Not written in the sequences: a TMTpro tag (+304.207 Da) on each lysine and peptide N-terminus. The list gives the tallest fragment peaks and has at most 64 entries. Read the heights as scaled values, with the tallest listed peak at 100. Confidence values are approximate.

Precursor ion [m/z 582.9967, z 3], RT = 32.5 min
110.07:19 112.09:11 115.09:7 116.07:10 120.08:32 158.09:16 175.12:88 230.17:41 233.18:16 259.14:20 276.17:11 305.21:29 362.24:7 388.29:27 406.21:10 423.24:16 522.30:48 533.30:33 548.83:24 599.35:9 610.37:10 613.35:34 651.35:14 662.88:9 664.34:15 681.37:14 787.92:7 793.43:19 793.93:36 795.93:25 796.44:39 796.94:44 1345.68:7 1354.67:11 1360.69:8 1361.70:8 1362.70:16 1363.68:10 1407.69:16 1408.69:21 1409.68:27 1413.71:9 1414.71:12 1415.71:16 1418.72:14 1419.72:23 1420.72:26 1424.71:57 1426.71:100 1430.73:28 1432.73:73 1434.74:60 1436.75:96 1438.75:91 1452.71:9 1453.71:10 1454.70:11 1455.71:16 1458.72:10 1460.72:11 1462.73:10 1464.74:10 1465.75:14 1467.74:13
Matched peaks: {"y1": 175.12, "y2": 276.17, "y3": 423.24, "y4": 522.30, "y5": 651.35, "b1": 362.24, "b3": 533.30, "b4": 664.34, "b5 2+": 548.83, "b6 2+": 613.35, "b7 2+": 662.88, "y1-NH3": 158.09, "y2-NH3": 259.14, "y3-NH3": 406.21, "imm R-NH3": 112.09, "imm F": 120.08, "tag ion": 305.21}
Interpretation: GGNMKEVFTR, 99%
Monoisotopic mass: 1745.9744 Da
Mass error: -3.5 ppm
Explained intensity: 26%
Bond coverage: 8 of 9
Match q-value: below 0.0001
Protein: Creatine kinase B-type (CKB, P12277)
Protein's organism: Homo sapiens
Precursor neutral mass: 1745.968 Da

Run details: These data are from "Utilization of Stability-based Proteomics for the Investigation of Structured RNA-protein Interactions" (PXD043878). Sample origin: Homo sapiens. Sample conditions: strain: LNCaP; material: nuclear lysate. Proteins were cut into peptides with trypsin. Instrument: Orbitrap Exploris 480 (fragmentation by HCD).